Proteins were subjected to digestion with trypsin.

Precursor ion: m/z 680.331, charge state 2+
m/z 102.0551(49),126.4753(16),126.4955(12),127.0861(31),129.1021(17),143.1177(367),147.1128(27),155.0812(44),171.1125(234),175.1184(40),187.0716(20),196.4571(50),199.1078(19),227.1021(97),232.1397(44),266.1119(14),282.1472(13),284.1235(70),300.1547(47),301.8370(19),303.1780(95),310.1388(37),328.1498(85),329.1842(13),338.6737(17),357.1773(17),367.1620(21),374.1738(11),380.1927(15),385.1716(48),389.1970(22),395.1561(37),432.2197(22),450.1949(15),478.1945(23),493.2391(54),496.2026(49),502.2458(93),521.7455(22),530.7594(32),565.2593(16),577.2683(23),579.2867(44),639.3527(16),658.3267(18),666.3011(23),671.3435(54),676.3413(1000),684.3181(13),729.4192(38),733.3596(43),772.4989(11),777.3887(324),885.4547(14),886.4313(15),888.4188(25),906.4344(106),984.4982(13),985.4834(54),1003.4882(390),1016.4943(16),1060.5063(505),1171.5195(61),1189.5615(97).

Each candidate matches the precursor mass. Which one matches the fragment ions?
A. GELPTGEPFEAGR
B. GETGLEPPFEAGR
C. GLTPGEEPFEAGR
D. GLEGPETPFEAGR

Answer: D (GLEGPETPFEAGR). Matches among the b and y ions: 12 for A, 9 for B, 10 for C and 19 for D.

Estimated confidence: 99%
Peak identities: 102.0551 = imm(E), 127.0861 = internal GP-CO, 143.1177 = a2, 155.0812 = internal GP, 171.1125 = b2, 175.1184 = y1, 187.0716 = internal EG, 199.1078 = internal TP, 227.1021 = internal PE, 232.1397 = y2, 266.1119 = internal EGP-H2O, 282.1472 = b3-H2O, 284.1235 = internal EGP, 300.1547 = b3, 303.1780 = y3, 310.1388 = internal PET-H2O, 328.1498 = internal PET, 329.1842 = a4, 338.6737 = y6++, 357.1773 = b4, 374.1738 = internal PFE, 380.1927 = y7-H2O++, 385.1716 = internal GPET, 389.1970 = y7++, 432.2197 = y4, 493.2391 = y9-H2O++, 502.2458 = y9++, 521.7455 = y10-H2O++, 530.7594 = y10++, 565.2593 = b6-H2O, 579.2867 = y5, 658.3267 = y6-H2O, 666.3011 = b7-H2O, 676.3413 = y6, 684.3181 = b7, 777.3887 = y7, 888.4188 = y8-H2O, 906.4344 = y8, 985.4834 = y9-H2O, 1003.4882 = y9, 1060.5063 = y10, 1189.5615 = y11